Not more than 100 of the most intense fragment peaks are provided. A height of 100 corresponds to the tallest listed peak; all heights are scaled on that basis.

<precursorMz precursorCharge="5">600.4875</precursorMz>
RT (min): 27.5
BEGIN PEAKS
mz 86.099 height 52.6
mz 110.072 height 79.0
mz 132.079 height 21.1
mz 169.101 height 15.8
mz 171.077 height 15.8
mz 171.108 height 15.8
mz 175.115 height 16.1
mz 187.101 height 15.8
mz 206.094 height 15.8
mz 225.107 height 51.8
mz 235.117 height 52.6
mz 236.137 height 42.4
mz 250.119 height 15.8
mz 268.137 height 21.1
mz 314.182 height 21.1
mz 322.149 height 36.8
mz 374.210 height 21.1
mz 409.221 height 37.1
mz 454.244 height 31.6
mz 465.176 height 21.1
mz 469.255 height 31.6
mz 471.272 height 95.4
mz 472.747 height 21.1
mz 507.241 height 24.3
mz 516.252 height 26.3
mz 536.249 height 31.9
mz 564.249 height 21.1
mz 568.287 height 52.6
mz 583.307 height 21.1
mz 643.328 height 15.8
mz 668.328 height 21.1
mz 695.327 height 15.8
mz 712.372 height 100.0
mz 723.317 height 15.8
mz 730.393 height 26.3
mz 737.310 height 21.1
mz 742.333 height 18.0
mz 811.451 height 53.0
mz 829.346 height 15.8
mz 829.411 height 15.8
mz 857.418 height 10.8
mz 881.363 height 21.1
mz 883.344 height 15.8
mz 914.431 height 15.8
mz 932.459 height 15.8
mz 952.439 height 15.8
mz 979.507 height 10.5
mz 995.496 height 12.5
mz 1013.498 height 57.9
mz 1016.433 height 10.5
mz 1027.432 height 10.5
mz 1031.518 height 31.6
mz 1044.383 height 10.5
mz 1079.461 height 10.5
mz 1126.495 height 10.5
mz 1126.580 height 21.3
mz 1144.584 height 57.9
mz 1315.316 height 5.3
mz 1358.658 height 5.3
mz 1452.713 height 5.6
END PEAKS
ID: ALSHPHSVDSLPTSANQEDHVSM[+15.9949]APAAGR - probable, 90%
Modifications: oxidation on M23 | Calculated monoisotopic mass: 2997.3999 Da | Error: +0.4 ppm | Bonds covered: 10 of 28 | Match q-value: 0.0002 | Residues whose order the peaks leave open: A1-H4, P5-H6, S7-V8, P12-E18, D19-A24, A26-G28
Peaks accounted for: 86.099 [L/I immonium], 110.072 [H immonium], 169.101 [int AP], 175.115 [y1+], 235.117 [int HP], 236.137 [y5++], 322.149 [int SHP], 374.210 [y4+], 409.221 [b4+], 454.244 [y5-NH3+], 471.272 [y5+], 472.747 [b9++], 507.241 [b10-H2O++], 516.252 [b10++], 536.249 [int PHSVD], 564.249 [y11++], 643.328 [b6+], 712.372 [b7-H2O+], 811.451 [b8-H2O+], 829.411 [b8+], 857.418 [y9-H2O+], 995.496 [y10-NH3+], 1013.498 [b10-H2O+], 1031.518 [b10+], 1126.495 [y22-NH3++], 1126.580 [b11-H2O+], 1144.584 [b11+]

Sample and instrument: Phosphoproteomic-style LC-MS/MS runs of what is probably Klebsiella pneumoniae, with peptides enriched by hydroxy acid-modified metal oxide chromatography (HAMMOC). Runs include enriched samples, a precipitate fraction and a magA-labelled sample set, each in duplicate. Phosphopeptide enrichment by HAMMOC (hydroxy acid-modified metal oxide chromatography) followed by LC-MS/MS; some runs analyse a precipitate fraction. The protein sample was treated with trypsin for digestion.